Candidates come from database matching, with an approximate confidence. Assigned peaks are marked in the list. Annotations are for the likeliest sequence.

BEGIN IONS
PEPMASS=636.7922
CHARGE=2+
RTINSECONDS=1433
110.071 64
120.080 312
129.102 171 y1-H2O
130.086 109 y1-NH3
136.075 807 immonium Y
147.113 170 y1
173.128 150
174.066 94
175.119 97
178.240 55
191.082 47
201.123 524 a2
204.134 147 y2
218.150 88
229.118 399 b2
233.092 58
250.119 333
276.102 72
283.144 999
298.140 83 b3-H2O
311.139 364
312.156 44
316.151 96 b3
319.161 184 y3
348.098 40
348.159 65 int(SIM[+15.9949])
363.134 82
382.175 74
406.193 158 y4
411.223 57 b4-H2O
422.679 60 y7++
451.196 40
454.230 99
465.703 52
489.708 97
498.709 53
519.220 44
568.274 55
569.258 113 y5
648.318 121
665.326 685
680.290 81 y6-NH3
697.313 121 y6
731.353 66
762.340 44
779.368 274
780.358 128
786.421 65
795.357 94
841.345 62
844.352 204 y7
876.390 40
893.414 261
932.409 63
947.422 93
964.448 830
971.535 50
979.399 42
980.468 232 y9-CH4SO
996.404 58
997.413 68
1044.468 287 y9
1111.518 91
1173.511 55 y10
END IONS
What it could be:
- VESIM[+15.9949]QYSN[+0.9840]GK - confident
PTMs: oxidation on M5 and deamidation on N9
Elemental formula: C53H85N13O21S
Calculated monoisotopic mass: 1271.5704 Da
Share of listed intensity explained: 39%

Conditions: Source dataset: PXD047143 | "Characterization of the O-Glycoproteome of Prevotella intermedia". The sample is from Prevotella intermedia ATCC 25611 = DSM 20706. Recorded for this sample: strain: ATCC 25611. Cleavage enzyme: trypsin. The peptide ions were fragmented by HCD; the mass spectrometer was Orbitrap Fusion Lumos.